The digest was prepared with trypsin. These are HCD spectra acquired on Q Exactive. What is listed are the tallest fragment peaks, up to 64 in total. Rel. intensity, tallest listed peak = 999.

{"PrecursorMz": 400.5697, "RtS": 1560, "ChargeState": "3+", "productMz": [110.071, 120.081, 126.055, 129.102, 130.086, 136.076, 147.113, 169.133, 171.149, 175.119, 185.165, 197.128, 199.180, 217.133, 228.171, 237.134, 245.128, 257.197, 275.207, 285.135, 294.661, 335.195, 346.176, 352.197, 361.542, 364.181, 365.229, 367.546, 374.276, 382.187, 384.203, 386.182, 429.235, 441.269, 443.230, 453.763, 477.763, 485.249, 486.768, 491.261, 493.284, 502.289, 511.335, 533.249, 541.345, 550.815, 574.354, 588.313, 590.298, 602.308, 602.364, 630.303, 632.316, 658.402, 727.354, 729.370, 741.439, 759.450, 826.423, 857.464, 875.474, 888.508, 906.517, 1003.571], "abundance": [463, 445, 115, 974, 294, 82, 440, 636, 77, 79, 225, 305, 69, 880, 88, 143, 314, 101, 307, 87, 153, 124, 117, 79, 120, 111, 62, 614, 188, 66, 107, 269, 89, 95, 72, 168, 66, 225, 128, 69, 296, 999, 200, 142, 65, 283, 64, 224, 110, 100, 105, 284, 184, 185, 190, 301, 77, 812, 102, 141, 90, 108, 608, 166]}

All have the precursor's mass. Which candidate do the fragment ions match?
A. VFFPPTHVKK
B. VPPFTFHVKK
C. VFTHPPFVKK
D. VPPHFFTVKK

Option B, VPPFTFHVKK.

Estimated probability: 0.99
Ion assignments: 110.071 = immonium H; 120.081 = immonium F; 129.102 = y1-H2O+; 130.086 = y1-NH3+; 147.113 = y1+; 169.133 = a2+; 197.128 = b2+; 217.133 = internal-PF-CO; 228.171 = internal-VK; 237.134 = internal-HV; 245.128 = internal-PF; 257.197 = y2-H2O+; 275.207 = y2+; 285.135 = internal-FH; 335.195 = y8+++; 346.176 = internal-PFT; 365.229 = internal-HVK; 367.546 = y9+++; 374.276 = y3+; 384.203 = internal-FHV; 386.182 = internal-TFH; 443.230 = internal-PPFT; 453.763 = y7++; 485.249 = internal-TFHV; 493.284 = y8-H2O++; 502.289 = y8++; 511.335 = y4+; 533.249 = internal-FTFH; 550.815 = y9++; 590.298 = internal-PPFTF; 630.303 = internal-PFTFH; 658.402 = y5+; 727.354 = internal-PPFTFH; 729.370 = internal-PFTFHV; 741.439 = y6-H2O+; 759.450 = y6+; 826.423 = b7+; 888.508 = y7-H2O+; 906.517 = y7+; 1003.571 = y8+